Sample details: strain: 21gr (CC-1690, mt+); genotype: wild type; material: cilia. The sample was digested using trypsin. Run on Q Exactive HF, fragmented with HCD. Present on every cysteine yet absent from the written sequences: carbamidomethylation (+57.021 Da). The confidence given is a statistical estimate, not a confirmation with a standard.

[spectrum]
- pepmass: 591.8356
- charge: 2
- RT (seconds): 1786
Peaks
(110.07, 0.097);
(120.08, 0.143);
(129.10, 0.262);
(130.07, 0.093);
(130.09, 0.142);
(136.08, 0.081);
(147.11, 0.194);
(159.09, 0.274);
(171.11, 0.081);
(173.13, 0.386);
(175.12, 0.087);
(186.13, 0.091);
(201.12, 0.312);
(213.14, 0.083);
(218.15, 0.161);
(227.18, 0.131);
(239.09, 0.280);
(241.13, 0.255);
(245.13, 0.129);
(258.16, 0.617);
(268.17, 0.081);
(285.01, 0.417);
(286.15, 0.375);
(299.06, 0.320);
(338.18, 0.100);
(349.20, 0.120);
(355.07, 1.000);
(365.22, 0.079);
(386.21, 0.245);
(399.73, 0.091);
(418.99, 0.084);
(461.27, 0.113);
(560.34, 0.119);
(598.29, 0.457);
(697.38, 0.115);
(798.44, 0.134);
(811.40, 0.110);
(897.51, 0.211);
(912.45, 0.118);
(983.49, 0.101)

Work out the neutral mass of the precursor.
1181.657 Da, i.e. (m/z − 1.00728) × 2.

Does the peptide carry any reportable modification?
Negative.

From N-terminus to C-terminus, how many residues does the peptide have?
The peptide has 11 residues.

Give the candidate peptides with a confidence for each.
WVVTHVAATAK 0.99

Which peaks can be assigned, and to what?
147.11 y1, 218.15 y2, 461.27 y5, 560.34 y6, 349.20 y7^2, 798.44 y8, 399.73 y8^2, 897.51 y9, 286.15 b2, 129.10 y1-H2O, 130.09 y1-NH3, 201.12 y2-NH3, 258.16 a2, 338.18 internal VTH, 110.07 immonium H, 159.09 immonium W
Looks chimeric with: SLATNVPDGGPR/2 at m/z 592.31, with 175.12 y1, 386.21 y4, 598.29 y6, 912.45 y9, 983.49 y10